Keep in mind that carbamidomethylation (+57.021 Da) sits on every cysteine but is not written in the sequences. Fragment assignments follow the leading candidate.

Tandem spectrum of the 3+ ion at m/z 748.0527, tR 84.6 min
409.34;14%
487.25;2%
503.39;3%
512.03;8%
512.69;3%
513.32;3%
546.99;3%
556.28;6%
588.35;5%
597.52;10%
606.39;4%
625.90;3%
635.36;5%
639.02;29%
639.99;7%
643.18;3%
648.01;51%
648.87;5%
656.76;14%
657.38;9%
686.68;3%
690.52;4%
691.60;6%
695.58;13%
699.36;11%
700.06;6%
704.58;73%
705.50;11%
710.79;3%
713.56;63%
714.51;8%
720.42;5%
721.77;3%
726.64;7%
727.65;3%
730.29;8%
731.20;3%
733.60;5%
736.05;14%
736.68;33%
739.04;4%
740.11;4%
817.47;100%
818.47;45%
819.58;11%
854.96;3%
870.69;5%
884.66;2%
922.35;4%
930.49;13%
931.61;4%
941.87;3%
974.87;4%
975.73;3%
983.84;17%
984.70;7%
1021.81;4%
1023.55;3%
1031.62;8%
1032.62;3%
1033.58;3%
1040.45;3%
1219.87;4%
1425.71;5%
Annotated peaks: y6 (720.42), y7 (817.47), y7(2+) (409.34), y8 (930.49), y9 (1031.62), y11 (1219.87), y17(2+) (983.84), b7 (922.35), b8 (1023.55), b10(2+) (606.39), b11(2+) (656.76), b12 (1425.71), b12(2+) (713.56), b18(3+) (699.36), b10-18(2+) (597.52), b11-18(2+) (648.01), b12-18(2+) or y18-18(3+) (704.58), y7 isotope (818.47), y8 isotope (931.61), y9 isotope (1032.62)
Best candidate: LYEEHHLTSTTLPMIDTIK
Confidence: 0.99
Other possibilities: none
Mods: none; Molecular formula: C100H160N24O32S; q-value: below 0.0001; Protein: Haloacid dehalogenase-like hydrolase (NWMN_2221, A0A0H3KIF3); Species: Staphylococcus aureus

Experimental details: Organism: Staphylococcus aureus subsp. aureus str. Newman. Recorded for this sample: strain: Newman; material: cells; medium: chemically defined medium without methionine; treatment: methionine addition after methionine deprivation; dose: 10 mM methionine; time: 240 min after methionine addition; method: Orbitrap Elite, label-free. Digestion enzyme: trypsin. For these spectra the fragmentation method was CID. Fragment m/z values are accurate only to about 0.5.